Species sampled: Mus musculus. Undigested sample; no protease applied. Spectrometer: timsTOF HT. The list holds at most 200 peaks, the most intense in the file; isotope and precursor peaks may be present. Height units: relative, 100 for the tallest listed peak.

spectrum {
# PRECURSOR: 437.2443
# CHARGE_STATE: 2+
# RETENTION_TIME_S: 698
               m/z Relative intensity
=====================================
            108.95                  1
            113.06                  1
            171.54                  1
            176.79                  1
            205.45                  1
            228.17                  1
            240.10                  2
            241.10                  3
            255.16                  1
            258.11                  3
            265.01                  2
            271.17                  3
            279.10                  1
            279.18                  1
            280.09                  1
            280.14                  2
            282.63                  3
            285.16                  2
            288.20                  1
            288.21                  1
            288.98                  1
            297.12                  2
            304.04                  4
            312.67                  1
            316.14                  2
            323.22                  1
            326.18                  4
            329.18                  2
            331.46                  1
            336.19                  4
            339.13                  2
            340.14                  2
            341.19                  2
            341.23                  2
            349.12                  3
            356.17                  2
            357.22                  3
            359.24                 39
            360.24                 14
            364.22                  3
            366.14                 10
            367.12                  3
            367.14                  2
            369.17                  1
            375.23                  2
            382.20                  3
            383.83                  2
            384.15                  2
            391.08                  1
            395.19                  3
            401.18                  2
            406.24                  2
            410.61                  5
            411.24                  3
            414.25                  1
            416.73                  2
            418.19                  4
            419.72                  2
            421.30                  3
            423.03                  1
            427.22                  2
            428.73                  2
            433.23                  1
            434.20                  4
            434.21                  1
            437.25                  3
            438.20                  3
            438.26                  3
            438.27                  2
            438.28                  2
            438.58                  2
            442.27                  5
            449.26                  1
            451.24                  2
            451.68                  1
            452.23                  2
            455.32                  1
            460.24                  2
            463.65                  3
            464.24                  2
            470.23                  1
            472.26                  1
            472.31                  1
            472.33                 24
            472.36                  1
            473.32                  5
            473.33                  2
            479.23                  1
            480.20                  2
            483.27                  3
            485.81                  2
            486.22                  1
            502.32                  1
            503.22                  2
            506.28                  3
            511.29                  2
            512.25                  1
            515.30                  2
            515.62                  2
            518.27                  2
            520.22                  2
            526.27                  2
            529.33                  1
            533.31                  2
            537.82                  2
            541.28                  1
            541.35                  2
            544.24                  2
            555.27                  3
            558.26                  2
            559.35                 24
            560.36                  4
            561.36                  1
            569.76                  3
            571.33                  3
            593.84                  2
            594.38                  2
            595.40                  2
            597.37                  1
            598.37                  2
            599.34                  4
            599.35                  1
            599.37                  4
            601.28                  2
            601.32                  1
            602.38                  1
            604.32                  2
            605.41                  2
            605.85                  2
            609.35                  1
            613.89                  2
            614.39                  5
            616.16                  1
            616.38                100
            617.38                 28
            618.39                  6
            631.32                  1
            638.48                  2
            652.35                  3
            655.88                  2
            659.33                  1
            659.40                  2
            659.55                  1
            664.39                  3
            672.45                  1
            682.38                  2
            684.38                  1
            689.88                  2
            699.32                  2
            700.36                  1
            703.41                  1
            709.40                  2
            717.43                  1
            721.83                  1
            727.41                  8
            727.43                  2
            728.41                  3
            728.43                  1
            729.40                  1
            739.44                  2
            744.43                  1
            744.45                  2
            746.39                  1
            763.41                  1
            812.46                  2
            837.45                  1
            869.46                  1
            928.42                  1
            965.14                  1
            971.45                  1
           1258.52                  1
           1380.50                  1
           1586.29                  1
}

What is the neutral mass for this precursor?
872.474 Da; that is (m/z − 1.00728) times 2.

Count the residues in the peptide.
Residue count: 8.

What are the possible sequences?
EQGSIALR
Probability correct: 99%

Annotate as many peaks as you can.
288.21 is y2, 359.24 is y3, 472.33 is y4, 559.35 is y5, 616.38 is y6, 744.45 is y7, 258.11 is b2, 271.17 is y2-NH3, 341.23 is y3-H2O, 541.35 is y5-H2O, 598.37 is y6-H2O, 599.34 is y6-NH3, 727.41 is y7-NH3, 240.10 is b2-H2O, 297.12 is b3-H2O, 384.15 is b4-H2O, 428.73 is parent-NH3++, 360.24 is y3 M+1, 473.33 is y4 M+1, 617.38 is y6 M+1, 618.39 is y6 M+2, 728.41 is y7-NH3 M+1

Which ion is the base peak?
The identity of the m/z 616.38 peak is y6: the last 6 residues (GSIALR), charge 1+.

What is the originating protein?
Spectrin alpha chain, non-erythrocytic 1 (Sptan1, P16546), residues 1038 to 1045.

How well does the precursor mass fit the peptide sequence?
Since the calculated m/z is 437.2431, the error works out to +2.8 ppm.